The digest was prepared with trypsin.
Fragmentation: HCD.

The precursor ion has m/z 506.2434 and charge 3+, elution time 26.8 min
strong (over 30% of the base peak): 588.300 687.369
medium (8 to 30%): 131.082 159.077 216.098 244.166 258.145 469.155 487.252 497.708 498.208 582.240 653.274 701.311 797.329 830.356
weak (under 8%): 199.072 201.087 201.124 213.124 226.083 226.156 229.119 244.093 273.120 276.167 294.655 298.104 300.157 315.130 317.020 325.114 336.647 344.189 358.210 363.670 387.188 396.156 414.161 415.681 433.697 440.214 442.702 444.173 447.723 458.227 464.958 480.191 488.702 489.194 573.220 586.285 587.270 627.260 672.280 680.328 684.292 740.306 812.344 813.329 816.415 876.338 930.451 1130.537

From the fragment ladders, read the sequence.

The precursor has m/z 506.2434 and charge 3+, which gives a neutral mass of 1515.708 Da.

Reading from the C-terminal end, the y series starts at water plus a proton (19.018):
y2 244.166: +225.148 = perhaps K + P (order unknown)
y3 358.210: +114.044 = N
y4 487.252: +129.042 = E
y5 588.300: +101.048 = T
y6 687.369: +99.069 = V
y7 816.415: +129.046 = E
y8 930.451: +114.036 = N
y10 1130.537: +200.086 = perhaps A + E (order unknown)
What is left from the last y ion to MH+: 386.18 = unidentified residues

The b ions, taken from the N-terminus, build up from a proton (1.007):
b2 159.077: +158.070 = perhaps A + S, or G + T (order unknown)
b3 258.145: +99.068 = V
b4 387.188: +129.043 = E
b5 458.227: +71.039 = A
b6 587.270: +129.043 = possibly E
b7 701.311: +114.041 = N
b8 830.356: +129.045 = E

Sequence with mass gaps: <gap 158.070>VEA<gap 129.043>NEVTEN<gap 225.148>.

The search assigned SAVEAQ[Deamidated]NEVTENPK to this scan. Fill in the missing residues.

The gap of 158.070 is SA, calculated 158.069.
The gap of 129.043 is Q[Deamidated], calculated 129.043.
The gap of 225.148 is PK, calculated 225.148.
Whole peptide: calculated 1515.705 Da, measured 1515.708.

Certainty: good, 90%
Next best: SAVEAQN[Deamidated]EVTENPK, speculative, 10%
Peaks accounted for, taking the likeliest candidate:
244.166,y2 +PK
358.210,y3 +N
487.252,y4 +E
588.300,y5 +T
294.655,y5^2
687.369,y6 +V
344.189,y6^2
816.415,y7 +E
930.451,y8 +N
1130.537,y10 +AQ[Deamidated]
159.077,b2 +SA
258.145,b3 +V
387.188,b4 +E
458.227,b5 +A
587.270,b6 +Q[Deamidated]
701.311,b7 +N
830.356,b8 +E
226.156,y2-18
440.214,b5-18
684.292,b7-17
812.344,b8-18
813.329,b8-17
131.082,a2
201.087,int. EA
201.124,int. VT
216.098,int. Q[Deamidated]N-28
229.119,int. VE
244.093,int. Q[Deamidated]N
300.157,int. AVE
315.130,int. AQ[Deamidated]N
444.173,int. EAQ[Deamidated]N